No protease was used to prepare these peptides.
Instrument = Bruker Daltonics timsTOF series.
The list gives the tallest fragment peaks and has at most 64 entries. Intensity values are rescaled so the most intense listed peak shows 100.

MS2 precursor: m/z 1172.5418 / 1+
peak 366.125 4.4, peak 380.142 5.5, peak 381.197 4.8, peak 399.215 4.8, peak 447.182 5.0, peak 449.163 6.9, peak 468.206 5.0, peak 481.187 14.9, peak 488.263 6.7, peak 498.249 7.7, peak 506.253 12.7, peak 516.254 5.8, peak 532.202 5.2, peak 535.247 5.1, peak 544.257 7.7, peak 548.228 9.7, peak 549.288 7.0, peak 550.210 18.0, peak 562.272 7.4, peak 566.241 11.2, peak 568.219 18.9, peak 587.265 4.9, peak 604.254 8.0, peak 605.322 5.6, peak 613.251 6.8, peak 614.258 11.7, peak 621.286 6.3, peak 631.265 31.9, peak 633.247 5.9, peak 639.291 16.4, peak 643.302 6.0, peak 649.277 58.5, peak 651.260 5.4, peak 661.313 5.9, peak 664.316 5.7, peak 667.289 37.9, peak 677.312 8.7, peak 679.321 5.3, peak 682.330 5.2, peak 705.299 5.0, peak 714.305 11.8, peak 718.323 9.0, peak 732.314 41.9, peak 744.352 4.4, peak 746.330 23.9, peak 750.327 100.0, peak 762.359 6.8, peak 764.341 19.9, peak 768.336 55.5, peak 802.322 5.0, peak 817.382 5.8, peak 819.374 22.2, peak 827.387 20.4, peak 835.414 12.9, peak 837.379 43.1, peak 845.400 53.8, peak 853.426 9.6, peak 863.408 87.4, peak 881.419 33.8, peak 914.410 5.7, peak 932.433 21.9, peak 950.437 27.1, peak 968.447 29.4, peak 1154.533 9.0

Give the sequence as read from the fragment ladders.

The neutral mass calculated from the precursor m/z 1172.5418 and charge 1+ is 1171.535 Da.

Starting from a proton (1.007), the b series reads from the N-terminus:
b ion 481.187: +480.180 = a gap that this step does not resolve
b ion 568.219: +87.032 = S
b ion 667.289: +99.070 = V
b ion 768.336: +101.047 = T
b ion 881.419: +113.083 = L/I
b ion 968.447: +87.028 = S
From the last b ion to the whole peptide (MH+ - H2O): 186.08 = W

So far the sequence reads [480.180]SVTLSW, with masses in place of the unread parts. Read L as L or I.

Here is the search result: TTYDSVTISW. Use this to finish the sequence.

480.180 Da is TTYD, whose residues add up to 480.186.
Total: 1171.540 Da calculated, 1171.535 Da from the precursor.

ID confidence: 0.99
Annotated peaks: b7-H2O+ 750.327; b8-H2O+ 863.408; b6-H2O+ 649.277; b7+ 768.336; b6+ 667.289; b8+ 881.419; b9+ 968.447; b9-H2O+ 950.437; b5+ 568.219; b5-H2O+ 550.210; a6+ 639.291; b4+ 481.187; y4+ 506.253; a8+ 853.426; parent-H2O+ 1154.533; y5+ 605.322; internal-TYD 380.142; internal-YDS 366.125